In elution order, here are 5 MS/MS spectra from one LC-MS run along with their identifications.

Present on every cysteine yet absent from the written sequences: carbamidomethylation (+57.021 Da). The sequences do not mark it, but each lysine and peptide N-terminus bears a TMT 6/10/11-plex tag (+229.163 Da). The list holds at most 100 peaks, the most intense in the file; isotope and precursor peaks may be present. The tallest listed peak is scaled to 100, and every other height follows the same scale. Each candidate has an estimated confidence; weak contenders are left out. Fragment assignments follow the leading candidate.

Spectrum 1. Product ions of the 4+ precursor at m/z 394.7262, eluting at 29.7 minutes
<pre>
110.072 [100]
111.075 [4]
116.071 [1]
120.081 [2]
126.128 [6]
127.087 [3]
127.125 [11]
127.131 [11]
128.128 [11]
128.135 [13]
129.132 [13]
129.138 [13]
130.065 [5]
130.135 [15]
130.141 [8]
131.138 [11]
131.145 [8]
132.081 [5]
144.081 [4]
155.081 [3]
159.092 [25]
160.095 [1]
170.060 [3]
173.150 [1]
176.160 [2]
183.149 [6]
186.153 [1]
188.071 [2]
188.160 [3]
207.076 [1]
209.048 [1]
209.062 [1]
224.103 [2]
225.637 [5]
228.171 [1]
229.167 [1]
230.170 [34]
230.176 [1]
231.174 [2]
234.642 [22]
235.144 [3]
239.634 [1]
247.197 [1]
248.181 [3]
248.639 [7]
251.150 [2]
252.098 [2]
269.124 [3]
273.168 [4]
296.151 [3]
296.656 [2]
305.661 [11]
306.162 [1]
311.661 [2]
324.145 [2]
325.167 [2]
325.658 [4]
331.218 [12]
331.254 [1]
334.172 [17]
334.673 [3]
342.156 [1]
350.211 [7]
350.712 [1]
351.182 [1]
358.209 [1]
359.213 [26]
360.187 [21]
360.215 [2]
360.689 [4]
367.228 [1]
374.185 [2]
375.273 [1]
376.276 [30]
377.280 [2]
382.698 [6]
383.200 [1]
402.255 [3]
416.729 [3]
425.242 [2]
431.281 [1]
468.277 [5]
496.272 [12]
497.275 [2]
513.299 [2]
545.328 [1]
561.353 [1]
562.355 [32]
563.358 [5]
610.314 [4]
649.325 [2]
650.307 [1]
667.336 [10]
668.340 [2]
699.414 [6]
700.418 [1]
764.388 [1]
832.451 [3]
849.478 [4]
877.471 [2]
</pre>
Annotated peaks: y_1+ (376.276), y_2+ (562.355), y_3+ (699.414), y_3++ (350.211), b_1+ (359.213), b_2+ (496.272), b_2++ (248.639), b_3+ (610.314), b_3++ (305.661), b_4+ (667.336), b_4++ (334.172), b_5+ (764.388), b_5++ (382.698), b_6+ (877.471), y_2-NH3+ (545.328), y_2-NH3++ (273.168), b_2-H2O++ (239.634), b_4-H2O+ (649.325), b_4-NH3+ (650.307), b_4-H2O++ (325.167), b_4-NH3++ (325.658), b_5-NH3++ (374.185), a_1+ (331.218), a_2+ (468.277), a_6+ (849.478), int(GP-CO) (127.087), int(GP) (155.081), int(IH) (251.150), int(NGP) (269.124), int(HW-CO) (296.151), int(HW) (324.145), immonium H (110.072), immonium W (159.092), tag ion (230.170), reporter (126.128), reporter (127.125), reporter (127.131), reporter (128.128), reporter (128.135), reporter (129.132), reporter (129.138), reporter (130.135), reporter (130.141), reporter (131.138), reporter (131.145), immonium H iso1 (111.075), immonium W iso1 (160.095), tag ion iso1 (231.174), b_3++ iso1 (306.162), b_4++ iso1 (334.673), y_3++ iso1 (350.712), b_1+ iso1 (360.215), y_1+ iso1 (377.280), b_5++ iso1 (383.200), b_2+ iso1 (497.275), y_2+ iso1 (563.358), b_4+ iso1 (668.340), y_3+ iso1 (700.418)
Interpretation: EHNGPIHWK
Estimated confidence: firm, 99%
Bonds covered: 8 of 8
Protein's organism: Homo sapiens
Precursor neutral mass: 1574.876 Da

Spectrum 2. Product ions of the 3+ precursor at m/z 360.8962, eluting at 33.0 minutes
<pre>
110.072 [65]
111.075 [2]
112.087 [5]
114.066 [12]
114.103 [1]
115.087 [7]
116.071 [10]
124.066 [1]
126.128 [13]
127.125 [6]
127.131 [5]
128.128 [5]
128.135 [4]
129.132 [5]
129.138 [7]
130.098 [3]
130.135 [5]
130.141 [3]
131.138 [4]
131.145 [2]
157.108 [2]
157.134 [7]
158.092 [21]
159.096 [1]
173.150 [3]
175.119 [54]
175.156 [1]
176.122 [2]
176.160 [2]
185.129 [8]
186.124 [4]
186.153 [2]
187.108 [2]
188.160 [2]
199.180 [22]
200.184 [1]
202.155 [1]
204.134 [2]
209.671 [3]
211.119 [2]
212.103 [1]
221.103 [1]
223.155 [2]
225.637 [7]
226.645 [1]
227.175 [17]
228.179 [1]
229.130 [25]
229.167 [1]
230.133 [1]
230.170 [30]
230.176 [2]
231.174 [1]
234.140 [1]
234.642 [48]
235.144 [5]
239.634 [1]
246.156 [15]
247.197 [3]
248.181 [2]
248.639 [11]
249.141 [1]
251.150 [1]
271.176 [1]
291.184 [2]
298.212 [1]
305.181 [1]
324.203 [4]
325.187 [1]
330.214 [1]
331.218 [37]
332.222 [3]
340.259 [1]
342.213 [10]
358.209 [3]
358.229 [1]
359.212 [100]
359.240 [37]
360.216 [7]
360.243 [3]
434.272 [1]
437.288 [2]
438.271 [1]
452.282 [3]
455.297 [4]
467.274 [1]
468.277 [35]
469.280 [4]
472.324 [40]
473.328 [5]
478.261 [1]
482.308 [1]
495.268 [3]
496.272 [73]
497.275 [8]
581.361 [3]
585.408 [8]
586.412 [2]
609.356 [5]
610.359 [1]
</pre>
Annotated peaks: y_1+ (175.119), y_2+ (246.156), y_3+ (359.240), y_4+ (472.324), y_5+ (585.408), b_1+ (359.212), b_2+ (496.272), b_2++ (248.639), b_3+ (609.356), b_3++ (305.181), y_1-H2O+ (157.108), y_1-NH3+ (158.092), y_2-NH3+ (229.130), y_3-NH3+ (342.213), y_4-NH3+ (455.297), b_2-H2O+ (478.261), b_2-H2O++ (239.634), a_1+ (331.218), a_2+ (468.277), a_3+ (581.361), int(LA-CO) (157.134), int(LA) (185.129), int(LL-CO) (199.180), int(HL-CO) (223.155), int(LL) (227.175), int(HL) (251.150), int(LLA) (298.212), int(LLL) (340.259), immonium H (110.072), immonium R-NH3 (112.087), tag ion (230.170), reporter (126.128), reporter (127.125), reporter (127.131), reporter (128.128), reporter (128.135), reporter (129.132), reporter (129.138), reporter (130.135), reporter (130.141), reporter (131.138), reporter (131.145), immonium H iso1 (111.075), y_1-NH3+ iso1 (159.096), y_1+ iso1 (176.122), int(LL-CO) iso1 (200.184), int(LL) iso1 (228.179), y_2-NH3+ iso1 (230.133), tag ion iso1 (231.174), b_2++ iso1 (249.141), a_1+ iso1 (332.222), b_1+ iso1 (360.216), y_3+ iso1 (360.243), a_2+ iso1 (469.280), y_4+ iso1 (473.328), b_2+ iso1 (497.275), y_5+ iso1 (586.412), b_3+ iso1 (610.359)
Interpretation: EHLLLAR
Estimated confidence: firm, 99%
Bonds covered: 6 of 6
Protein's organism: Homo sapiens
Precursor neutral mass: 1079.667 Da

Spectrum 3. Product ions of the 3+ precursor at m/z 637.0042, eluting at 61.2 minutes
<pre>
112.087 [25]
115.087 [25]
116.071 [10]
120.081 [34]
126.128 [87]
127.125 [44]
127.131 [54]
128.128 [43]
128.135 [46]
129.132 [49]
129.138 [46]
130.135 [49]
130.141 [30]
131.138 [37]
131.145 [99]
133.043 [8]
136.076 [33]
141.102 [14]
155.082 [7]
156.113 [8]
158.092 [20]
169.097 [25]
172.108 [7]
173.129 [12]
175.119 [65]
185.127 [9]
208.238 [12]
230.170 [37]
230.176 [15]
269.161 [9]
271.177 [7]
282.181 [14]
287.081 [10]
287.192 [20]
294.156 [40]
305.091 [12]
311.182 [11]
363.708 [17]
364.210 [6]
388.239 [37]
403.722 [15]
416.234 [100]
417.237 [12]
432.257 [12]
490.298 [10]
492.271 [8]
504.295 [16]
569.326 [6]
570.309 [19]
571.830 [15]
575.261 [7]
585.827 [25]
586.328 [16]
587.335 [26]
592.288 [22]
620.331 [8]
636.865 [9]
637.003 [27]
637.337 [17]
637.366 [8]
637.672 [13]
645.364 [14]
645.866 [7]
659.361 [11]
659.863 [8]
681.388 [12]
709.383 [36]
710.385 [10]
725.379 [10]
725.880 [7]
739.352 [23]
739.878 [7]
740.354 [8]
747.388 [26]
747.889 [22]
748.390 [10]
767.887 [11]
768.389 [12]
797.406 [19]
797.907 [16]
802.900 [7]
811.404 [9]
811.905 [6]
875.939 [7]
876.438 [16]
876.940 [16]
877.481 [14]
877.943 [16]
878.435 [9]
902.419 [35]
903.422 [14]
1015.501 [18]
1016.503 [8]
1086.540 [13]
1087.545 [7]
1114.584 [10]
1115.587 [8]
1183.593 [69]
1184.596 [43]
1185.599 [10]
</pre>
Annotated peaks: y_1+ (175.119), y_4+ (432.257), y_5+ (592.288), y_6+ (739.352), y_7+ (902.419), y_8+ (1015.501), y_9+ (1086.540), y_10+ (1183.593), y_13++ (747.388), b_1+ (287.192), b_2+ (416.234), b_4+ (570.309), b_5++ (363.708), b_8++ (504.295), b_9++ (585.827), b_10++ (659.361), b_12++ (767.887), b_13++ (811.404), y_1-NH3+ (158.092), y_2-NH3+ (271.177), y_5-NH3+ (575.261), b_5-NH3+ (709.383), b_6-NH3++ (403.722), b_7-NH3+ (877.481), a_2+ (388.239), precursor+++ (637.003), int(PA-CO) (141.102), int(PG) (155.082), int(PA) (169.097), int(AL) (185.127), int(PAL) (282.181), int(CGS-H2O) (287.081), int(CGS) (305.091), int(PGR) (311.182), immonium R-NH3 (112.087), immonium F (120.081), immonium C(cam) (133.043), immonium Y (136.076), tag ion (230.170), reporter (126.128), reporter (127.125), reporter (127.131), reporter (128.128), reporter (128.135), reporter (129.132), reporter (129.138), reporter (130.135), reporter (130.141), reporter (131.138), reporter (131.145), b_5++ iso1 (364.210), b_2+ iso1 (417.237), b_9++ iso1 (586.328), precursor+++ iso1 (637.337), precursor+++ iso2 (637.672), b_10++ iso1 (659.863), b_5-NH3+ iso1 (710.385), y_6+ iso1 (740.354), y_13++ iso1 (747.889), y_13++ iso2 (748.390), b_12++ iso1 (768.389), b_13++ iso1 (811.905), y_7+ iso1 (903.422), y_8+ iso1 (1016.503), y_9+ iso1 (1087.545), y_10+ iso1 (1184.596), y_10+ iso2 (1185.599)
Interpretation: GEPGRPALYFCGSIR
Estimated confidence: firm, 99%
Bonds covered: 13 of 14
Protein's organism: Homo sapiens
Precursor neutral mass: 1907.991 Da

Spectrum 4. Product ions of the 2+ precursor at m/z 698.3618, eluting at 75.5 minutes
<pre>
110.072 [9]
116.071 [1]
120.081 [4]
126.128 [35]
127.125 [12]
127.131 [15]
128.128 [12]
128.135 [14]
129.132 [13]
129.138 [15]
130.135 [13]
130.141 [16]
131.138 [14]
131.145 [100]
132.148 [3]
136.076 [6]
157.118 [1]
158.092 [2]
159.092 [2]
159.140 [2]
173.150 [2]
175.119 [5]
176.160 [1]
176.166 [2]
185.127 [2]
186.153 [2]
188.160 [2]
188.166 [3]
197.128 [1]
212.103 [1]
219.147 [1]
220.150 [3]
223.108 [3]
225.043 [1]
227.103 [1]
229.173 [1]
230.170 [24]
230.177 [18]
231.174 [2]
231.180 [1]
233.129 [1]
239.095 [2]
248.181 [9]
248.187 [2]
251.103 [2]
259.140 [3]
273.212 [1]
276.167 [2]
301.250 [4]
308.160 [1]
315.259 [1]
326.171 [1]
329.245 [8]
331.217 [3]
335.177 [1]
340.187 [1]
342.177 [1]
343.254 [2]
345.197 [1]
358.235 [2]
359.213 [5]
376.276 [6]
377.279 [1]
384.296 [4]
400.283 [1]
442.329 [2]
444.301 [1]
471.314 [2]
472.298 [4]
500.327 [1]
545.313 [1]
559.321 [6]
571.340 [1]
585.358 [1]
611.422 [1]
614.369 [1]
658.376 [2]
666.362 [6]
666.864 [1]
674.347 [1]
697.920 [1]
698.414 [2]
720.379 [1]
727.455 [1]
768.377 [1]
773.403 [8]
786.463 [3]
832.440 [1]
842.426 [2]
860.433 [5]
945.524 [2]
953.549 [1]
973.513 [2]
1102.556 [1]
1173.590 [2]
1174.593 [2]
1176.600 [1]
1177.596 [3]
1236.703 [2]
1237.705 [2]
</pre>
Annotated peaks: y_1+ (175.119), y_2+ (276.167), b_1+ (359.213), b_2+ (472.298), b_3+ (658.376), b_4+ (773.403), b_5+ (860.433), b_6+ (973.513), y_1-NH3+ (158.092), y_2-NH3+ (259.140), y_5-CH4SO+ (559.321), y_6-CH4SO+ (674.347), b_5-H2O+ (842.426), a_1+ (331.217), a_2+ (444.301), a_5+ (832.440), a_6+ (945.524), precursor-CH4SO++ (666.362), immonium W (159.092), tag ion (230.170), reporter (126.128), reporter (127.125), reporter (127.131), reporter (128.128), reporter (128.135), reporter (129.132), reporter (129.138), reporter (130.135), reporter (130.141), reporter (131.138), reporter (131.145), reporter iso1 (132.148), tag ion iso1 (231.174), precursor-CH4SO++ iso1 (666.864)
Interpretation: ELWDSIM(ox)TR
Estimated confidence: firm, 99%
Bonds covered: 8 of 8
Protein's organism: Homo sapiens
Precursor neutral mass: 1394.709 Da

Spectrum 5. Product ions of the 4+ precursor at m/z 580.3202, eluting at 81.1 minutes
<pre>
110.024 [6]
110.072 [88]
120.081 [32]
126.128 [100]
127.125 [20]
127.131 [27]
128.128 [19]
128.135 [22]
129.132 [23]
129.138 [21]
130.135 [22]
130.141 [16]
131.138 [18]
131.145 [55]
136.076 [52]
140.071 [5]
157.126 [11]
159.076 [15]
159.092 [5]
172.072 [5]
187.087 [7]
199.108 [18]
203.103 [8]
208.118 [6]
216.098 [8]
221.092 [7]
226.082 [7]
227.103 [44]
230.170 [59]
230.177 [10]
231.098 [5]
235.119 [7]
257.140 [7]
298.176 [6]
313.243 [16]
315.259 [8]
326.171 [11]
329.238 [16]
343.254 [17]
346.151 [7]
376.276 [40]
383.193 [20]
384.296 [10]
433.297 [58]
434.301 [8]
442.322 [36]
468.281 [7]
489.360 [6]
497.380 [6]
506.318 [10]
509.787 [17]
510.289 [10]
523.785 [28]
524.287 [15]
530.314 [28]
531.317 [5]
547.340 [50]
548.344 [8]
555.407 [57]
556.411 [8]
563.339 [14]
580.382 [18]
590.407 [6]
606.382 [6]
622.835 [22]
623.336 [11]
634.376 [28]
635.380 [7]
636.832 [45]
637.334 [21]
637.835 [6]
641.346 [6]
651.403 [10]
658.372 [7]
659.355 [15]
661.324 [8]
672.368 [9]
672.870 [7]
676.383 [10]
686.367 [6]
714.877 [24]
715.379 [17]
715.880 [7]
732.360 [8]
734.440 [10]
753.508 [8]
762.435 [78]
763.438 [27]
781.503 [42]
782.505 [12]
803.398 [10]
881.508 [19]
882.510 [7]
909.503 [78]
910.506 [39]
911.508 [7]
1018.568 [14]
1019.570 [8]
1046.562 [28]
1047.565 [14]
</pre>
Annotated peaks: y_1+ (376.276), y_2+ (433.297), y_3+ (547.340), y_4+ (676.383), b_1+ (343.254), b_2+ (506.318), b_3+ (563.339), b_4+ (634.376), b_5+ (762.435), b_6+ (909.503), b_7+ (1046.562), b_7++ (523.785), b_9++ (636.832), b_10++ (686.367), b_11++ (714.877), y_3-NH3+ (530.314), y_4-H2O+ (658.372), y_4-NH3+ (659.355), a_1+ (315.259), a_4+ (606.382), a_5+ (734.440), a_6+ (881.508), a_7+ (1018.568), int(NG) (172.072), int(PE-CO) (199.108), int(TE-CO) (203.103), int(YG) (221.092), int(PE) (227.103), int(TE) (231.098), int(HP) (235.119), int(PEV) (326.171), int(PEVG) (383.193), immonium H (110.072), immonium F (120.081), immonium Y (136.076), tag ion (230.170), reporter (126.128), reporter (127.125), reporter (127.131), reporter (128.128), reporter (128.135), reporter (129.132), reporter (129.138), reporter (130.135), reporter (130.141), reporter (131.138), reporter (131.145), y_2+ iso1 (434.301), b_7++ iso1 (524.287), y_3-NH3+ iso1 (531.317), y_3+ iso1 (548.344), b_4+ iso1 (635.380), b_9++ iso1 (637.334), b_9++ iso2 (637.835), b_11++ iso1 (715.379), b_11++ iso2 (715.880), b_5+ iso1 (763.438), a_6+ iso1 (882.510), b_6+ iso1 (910.506), b_6+ iso2 (911.508), a_7+ iso1 (1019.570), b_7+ iso1 (1047.565)
Interpretation: LYGAQFHPEVGLTENGK
Estimated confidence: firm, 99%
Bonds covered: 14 of 16
Protein's organism: Homo sapiens
Precursor neutral mass: 2317.252 Da

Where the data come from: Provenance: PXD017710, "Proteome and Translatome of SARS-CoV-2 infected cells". Sample organism: Homo sapiens. Conditions of this sample: run type: fraction series; material: cells; fraction: 5. Digestion was done with trypsin. Fragment spectra were generated by HCD and measured on Q Exactive HF.